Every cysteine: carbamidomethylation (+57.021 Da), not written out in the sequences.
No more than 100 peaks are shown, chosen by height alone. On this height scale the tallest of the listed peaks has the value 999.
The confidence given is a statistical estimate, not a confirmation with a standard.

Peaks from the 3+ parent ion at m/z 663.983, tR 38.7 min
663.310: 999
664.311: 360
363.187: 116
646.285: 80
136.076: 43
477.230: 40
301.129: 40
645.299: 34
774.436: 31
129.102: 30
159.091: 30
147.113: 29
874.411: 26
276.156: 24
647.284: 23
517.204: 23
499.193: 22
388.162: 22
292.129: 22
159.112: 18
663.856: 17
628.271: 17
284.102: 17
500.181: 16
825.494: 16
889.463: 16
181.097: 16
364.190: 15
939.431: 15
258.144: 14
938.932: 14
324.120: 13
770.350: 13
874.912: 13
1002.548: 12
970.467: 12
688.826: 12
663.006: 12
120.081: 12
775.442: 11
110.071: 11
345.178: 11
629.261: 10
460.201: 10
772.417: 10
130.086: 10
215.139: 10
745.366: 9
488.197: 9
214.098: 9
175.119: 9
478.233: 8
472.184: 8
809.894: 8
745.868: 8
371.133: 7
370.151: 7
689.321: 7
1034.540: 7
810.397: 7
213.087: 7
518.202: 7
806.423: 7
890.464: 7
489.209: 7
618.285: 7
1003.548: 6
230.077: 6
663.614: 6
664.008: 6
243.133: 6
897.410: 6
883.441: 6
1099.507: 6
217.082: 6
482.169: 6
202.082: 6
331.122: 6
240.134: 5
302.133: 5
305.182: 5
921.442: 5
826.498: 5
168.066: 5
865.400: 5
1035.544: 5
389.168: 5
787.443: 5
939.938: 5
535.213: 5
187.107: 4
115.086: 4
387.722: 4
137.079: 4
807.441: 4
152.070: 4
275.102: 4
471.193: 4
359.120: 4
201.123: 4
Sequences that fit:
- IEEELGDEARFAGHNFR 0.90
Chemical formula: C86H128N26O29; Bonds covered: 7 of 16; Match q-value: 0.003; Order taken from the database: G6-F11, A12-F16
Identified fragments: 645.299 -> b(11)^2+; 874.411 -> y(15)^2+; 939.431 -> y(16)^2+ M+1; 938.932 -> y(16)^2+; 874.912 -> y(15)^2+ M+1; 688.826 -> y(12)^2+; 120.081 -> F immonium; 110.071 -> H immonium; 215.139 -> a(2); 745.366 -> y(13)^2+; 175.119 -> y(1); 809.894 -> y(14)^2+; 745.868 -> y(13)^2+ M+1; 810.397 -> y(14)^2+ M+1; 243.133 -> b(2); 865.400 -> y(15)-18^2+; 939.938 -> y(16)^2+ M+2

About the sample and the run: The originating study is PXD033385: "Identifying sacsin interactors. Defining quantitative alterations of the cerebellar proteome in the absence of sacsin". Organisms in this study: Homo sapiens and Mus musculus. Recorded for this sample: strain: C57BL/6; material: cerebellum; genotype: wild type; extract: whole tissue lysate (8 M urea); method: Orbitrap Exploris 480. Digestion was done with trypsin. The spectra were recorded with HCD fragmentation.